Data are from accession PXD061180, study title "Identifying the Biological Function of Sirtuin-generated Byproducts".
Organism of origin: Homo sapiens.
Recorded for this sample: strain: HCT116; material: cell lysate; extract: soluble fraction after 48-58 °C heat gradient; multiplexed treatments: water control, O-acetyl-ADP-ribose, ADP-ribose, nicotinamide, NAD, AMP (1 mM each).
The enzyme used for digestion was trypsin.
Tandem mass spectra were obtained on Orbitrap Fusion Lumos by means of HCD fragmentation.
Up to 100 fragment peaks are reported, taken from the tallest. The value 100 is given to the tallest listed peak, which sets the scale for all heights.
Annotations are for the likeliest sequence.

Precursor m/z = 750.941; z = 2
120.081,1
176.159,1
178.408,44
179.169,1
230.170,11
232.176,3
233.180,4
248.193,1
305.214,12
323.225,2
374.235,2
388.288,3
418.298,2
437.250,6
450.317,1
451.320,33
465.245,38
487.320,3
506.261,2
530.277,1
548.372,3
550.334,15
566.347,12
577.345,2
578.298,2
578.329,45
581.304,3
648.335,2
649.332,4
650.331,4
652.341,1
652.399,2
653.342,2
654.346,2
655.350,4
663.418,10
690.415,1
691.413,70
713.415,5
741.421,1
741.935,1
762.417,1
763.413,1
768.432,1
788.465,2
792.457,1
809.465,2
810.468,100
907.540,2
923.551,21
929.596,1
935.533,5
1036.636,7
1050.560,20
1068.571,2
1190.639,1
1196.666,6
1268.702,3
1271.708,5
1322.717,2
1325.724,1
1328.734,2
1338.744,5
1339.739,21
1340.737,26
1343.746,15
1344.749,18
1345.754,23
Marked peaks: [(451.32, "y(1)+ +K(+304.21)"), (566.35, "y(2)+ +D"), (713.42, "y(3)+ +F"), (810.47, "y(4)+ +P"), (923.55, "y(5)+ +L"), (1036.64, "y(6)+ +I"), (465.25, "b(1)+ +(+304.21)-C(+57.02)"), (578.33, "b(2)+ +I"), (691.41, "b(3)+ +L"), (788.47, "b(4)+ +P"), (935.53, "b(5)+ +F"), (1050.56, "b(6)+ +D"), (792.46, "y(4)-H2O+"), (437.25, "a(1)+"), (550.33, "a(2)+"), (663.42, "a(3)+"), (907.54, "a(5)+"), (741.94, "prec-H2O++"), (120.08, "Imm-F"), (305.21, "whole tag")]
Sequence: (+304.21)-C(+57.02)ILPFDK(+304.21)
Estimated confidence: almost certain
Other candidates: n/a
PTMs: a TMTpro tag on the N-terminus, carbamidomethylation on C1 and a TMTpro tag on K7
Elemental formula: C57[13C]14H115N11[15N]4O17S
Protein match: SRA stem-loop-interacting RNA-binding protein, mitochondrial (SLIRP, Q9GZT3)
Measured neutral mass: 1499.867 Da
Stretches of unproven order: none